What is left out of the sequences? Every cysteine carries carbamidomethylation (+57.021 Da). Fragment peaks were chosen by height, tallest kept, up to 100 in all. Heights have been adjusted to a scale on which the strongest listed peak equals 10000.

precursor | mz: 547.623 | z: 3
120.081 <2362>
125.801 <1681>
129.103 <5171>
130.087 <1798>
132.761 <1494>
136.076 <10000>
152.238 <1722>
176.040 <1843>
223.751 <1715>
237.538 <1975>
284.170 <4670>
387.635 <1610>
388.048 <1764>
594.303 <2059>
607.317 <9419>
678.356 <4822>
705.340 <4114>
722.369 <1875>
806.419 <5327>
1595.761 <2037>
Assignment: SRLSYAQLQFYHK
P(correct): 99%
PTMs: none
Formula: C76H113N21O20
Share of listed intensity explained: 77%
Cleavages seen: 6 of 12
Protein match: ArnR1-like winged helix-turn-helix domain-containing protein (NVIE_010340, A0A060HF26)
Observed mass: 1639.847 Da
Residues whose order the peaks leave open: S1-Y5, F10-Y11, H12-K13
Fragment annotation: 284.170 (y2), 594.303 (y4), 722.369 (y5), 607.317 (b5), 678.356 (b6), 806.419 (b7), 129.103 (y1-H2O), 130.087 (y1-NH3), 705.340 (y5-NH3), 120.081 (imm(F)), 136.076 (imm(Y))

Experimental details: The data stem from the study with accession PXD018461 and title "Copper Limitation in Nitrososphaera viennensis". Sample from Nitrososphaera viennensis EN76. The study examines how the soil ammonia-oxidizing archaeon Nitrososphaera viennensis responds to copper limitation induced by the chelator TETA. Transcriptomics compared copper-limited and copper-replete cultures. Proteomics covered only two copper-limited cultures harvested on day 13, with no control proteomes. Sample conditions: strain: EN76; material: cells; treatment: copper limitation (TETA chelator); time: 13 days; extract: TRIzol protein extract. The proteins underwent trypsin digestion. The measurements were made on Q Exactive Plus. Where isotope peaks gave a fragment's charge, it was converted to its singly charged m/z.